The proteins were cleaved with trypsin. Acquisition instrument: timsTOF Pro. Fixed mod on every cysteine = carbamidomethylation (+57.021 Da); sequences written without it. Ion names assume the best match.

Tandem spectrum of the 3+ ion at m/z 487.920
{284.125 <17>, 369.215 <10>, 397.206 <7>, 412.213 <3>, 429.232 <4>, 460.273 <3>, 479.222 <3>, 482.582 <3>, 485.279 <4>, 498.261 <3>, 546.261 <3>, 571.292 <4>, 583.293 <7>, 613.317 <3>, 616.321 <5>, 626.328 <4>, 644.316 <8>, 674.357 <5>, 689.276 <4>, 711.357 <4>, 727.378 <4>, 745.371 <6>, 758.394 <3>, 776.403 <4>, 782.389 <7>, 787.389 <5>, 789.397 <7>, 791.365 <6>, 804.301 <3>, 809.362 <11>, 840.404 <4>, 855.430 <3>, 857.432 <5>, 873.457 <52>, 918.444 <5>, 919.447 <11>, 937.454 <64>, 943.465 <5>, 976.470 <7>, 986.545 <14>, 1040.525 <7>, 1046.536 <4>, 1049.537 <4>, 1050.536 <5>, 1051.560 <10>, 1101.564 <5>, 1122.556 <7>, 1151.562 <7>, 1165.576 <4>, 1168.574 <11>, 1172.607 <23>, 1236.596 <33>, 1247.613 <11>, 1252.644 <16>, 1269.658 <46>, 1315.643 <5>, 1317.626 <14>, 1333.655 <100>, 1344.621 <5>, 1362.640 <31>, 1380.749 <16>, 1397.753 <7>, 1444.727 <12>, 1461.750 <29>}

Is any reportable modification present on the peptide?
Yes, it carries oxidation on M11.

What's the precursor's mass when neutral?
M = (m/z − 1.00728) × 3 = 1460.738 Da.

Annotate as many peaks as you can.
840.404 → y6
937.454 → y7
1050.536 → y8
1165.576 → y9
583.293 → y9²⁺
1236.596 → y10
1333.655 → y11
412.213 → b4
1315.643 → b11
776.403 → y6-CH4SO
873.457 → y7-CH4SO
919.447 → y7-H2O
986.545 → y8-CH4SO
1101.564 → y9-CH4SO
1172.607 → y10-CH4SO
1269.658 → y11-CH4SO
1151.562 → b10-NH3
1461.750 → precursor
284.125 → int. PAD
397.206 → int. PADI
644.316 → int. PNRFE

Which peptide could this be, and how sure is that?
KPADIPNRFEM(ox)K - very high

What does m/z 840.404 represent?
Ion y6 is the peak at m/z 840.404: the last 6 residues (NRFEMK), charge 1+.